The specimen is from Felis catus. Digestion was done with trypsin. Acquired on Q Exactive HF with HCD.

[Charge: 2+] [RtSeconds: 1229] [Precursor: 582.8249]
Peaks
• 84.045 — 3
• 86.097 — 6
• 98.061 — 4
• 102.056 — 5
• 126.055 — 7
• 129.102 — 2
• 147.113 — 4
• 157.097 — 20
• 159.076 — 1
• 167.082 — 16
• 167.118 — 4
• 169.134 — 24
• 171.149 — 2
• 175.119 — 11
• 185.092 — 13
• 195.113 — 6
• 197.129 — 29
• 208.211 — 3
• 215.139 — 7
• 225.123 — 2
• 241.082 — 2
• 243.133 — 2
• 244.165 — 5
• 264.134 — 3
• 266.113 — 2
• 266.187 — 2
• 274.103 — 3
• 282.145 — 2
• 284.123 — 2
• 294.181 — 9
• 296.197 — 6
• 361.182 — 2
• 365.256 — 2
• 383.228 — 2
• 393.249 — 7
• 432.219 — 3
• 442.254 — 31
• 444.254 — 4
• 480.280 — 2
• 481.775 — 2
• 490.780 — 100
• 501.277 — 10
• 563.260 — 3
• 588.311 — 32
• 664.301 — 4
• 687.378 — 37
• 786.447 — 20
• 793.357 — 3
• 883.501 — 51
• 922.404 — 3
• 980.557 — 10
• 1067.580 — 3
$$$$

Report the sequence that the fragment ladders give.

With m/z 582.8249 and charge 2+, the precursor has a neutral mass of 1163.635 Da.

y series read C-terminus first; origin at water plus a proton (19.018):
y1 175.119: +156.101 = R
y? 444.254: +269.135 = residues left unassigned
y? 501.277: +57.023 = G
y? 588.311: +87.034 = S
y? 687.378: +99.067 = V
y? 786.447: +99.069 = V
y? 883.501: +97.054 = P
y? 980.557: +97.056 = P
y? 1067.580: +87.023 = S
What remains between the final y ion and the whole peptide (MH+)? 97.06 = P

Series: b; read from: N-terminus; start: a proton (1.007):
b2 185.092: +184.085 = a gap that may be P + S (this step gives no order)
b3 282.145: +97.053 = P

Result: PSPPVVSG<gap 269.135>R, incomplete where a mass is shown.

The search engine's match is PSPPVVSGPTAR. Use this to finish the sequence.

Gap 269.135 -> PTA (269.138)
Total: 1163.630 Da calculated, 1163.635 Da from the precursor.

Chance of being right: 99%
Explained peaks: 175.12 [y1], 444.25 [y4], 501.28 [y5], 588.31 [y6], 687.38 [y7], 786.45 [y8], 883.50 [y9], 442.25 [y9++], 980.56 [y10], 490.78 [y10++], 1067.58 [y11], 185.09 [b2], 282.15 [b3], 481.78 [y10-H2O++], 167.08 [b2-H2O], 264.13 [b3-H2O], 157.10 [a2], 167.12 [PP-CO internal], 169.13 [PV-CO internal], 195.11 [PP internal], 197.13 [PV internal], 294.18 [PPV internal], 296.20 [PVV internal], 383.23 [PVVS internal], 393.25 [PPVV internal], 480.28 [PPVVS internal]